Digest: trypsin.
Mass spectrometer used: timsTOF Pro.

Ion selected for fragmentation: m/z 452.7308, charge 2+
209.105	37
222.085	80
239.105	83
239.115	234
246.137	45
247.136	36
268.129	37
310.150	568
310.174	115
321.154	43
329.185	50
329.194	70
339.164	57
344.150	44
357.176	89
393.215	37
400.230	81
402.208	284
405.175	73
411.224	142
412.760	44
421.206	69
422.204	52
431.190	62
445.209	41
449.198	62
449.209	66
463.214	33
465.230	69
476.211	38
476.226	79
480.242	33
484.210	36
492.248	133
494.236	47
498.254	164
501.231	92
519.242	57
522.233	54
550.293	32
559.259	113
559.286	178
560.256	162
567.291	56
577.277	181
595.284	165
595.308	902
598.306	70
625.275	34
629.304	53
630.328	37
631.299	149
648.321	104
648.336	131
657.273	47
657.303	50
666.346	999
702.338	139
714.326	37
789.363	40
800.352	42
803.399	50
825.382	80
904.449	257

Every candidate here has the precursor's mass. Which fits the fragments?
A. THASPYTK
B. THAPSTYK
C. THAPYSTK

B, peptide THAPSTYK. b and y ions matched to peaks: 9 for A, 11 for B and 8 for C.

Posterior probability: 0.99
Fragment annotation: {"y6": 666.346, "y5": 595.308, "b3": 310.150, "y7^2+": 402.208, "precursor": 904.449, "b2": 239.115, "b6-H2O": 577.277, "b6": 595.284, "y4": 498.254, "y3": 411.224, "y6-H2O": 648.336, "y2": 310.174, "int(APST)": 357.176, "b5-H2O": 476.226, "a6": 567.291, "y7": 803.399, "b5": 494.236, "int(HA)": 209.105, "y3-H2O": 393.215, "y4-H2O": 480.242}
Another precursor seems to contribute: NSAAC(cam)APGR (2+, m/z 452.21): y3 329.194, y4 400.230, y6 631.299, y7 702.338, y8 789.363